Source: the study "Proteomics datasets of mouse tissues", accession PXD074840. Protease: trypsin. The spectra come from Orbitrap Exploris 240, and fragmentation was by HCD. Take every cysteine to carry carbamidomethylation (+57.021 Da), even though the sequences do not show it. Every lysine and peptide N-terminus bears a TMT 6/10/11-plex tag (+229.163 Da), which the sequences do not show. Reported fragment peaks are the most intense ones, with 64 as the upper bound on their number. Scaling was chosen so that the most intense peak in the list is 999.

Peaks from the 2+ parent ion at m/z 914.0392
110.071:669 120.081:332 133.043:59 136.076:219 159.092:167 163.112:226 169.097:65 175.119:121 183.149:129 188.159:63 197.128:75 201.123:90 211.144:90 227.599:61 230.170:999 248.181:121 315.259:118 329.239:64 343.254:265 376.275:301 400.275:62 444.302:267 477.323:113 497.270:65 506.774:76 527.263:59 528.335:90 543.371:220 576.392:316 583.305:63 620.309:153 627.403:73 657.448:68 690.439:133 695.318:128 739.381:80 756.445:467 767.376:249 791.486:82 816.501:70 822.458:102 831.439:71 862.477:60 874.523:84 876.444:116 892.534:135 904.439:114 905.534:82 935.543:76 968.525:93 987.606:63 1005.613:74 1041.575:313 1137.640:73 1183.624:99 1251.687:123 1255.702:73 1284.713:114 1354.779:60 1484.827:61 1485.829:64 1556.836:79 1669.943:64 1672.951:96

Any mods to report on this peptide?
No.

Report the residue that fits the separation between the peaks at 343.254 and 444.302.
The separation is 101.048, consistent with threonine (T) at residue mass 101.048.

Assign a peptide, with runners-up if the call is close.
LTVFTTLMDVTK 99%

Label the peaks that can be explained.
immonium F	120.081
whole tag	230.170
a1	315.259
b1	343.254
y1	376.275
b2	444.302
y2	477.323
b3	543.371
y3	576.392
b4	690.439
b5	791.486
y5	822.458
b6-18	874.523
b6	892.534
prec-17^2	905.534
y6	935.543
b7-18	987.606
b7	1005.613
y8	1137.640
b9	1251.687
y9	1284.713
y11	1484.827
y11 M+1	1485.829

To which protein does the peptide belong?
Acid ceramidase (Asah1, Q9WV54), residues 366 to 377.

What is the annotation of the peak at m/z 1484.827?
m/z 1484.827 corresponds to y11, i.e. the last 11 residues (TVFTTLMDVTK), charge 1+.

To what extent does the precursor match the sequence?
Calc. m/z 914.0387, error +0.5 ppm.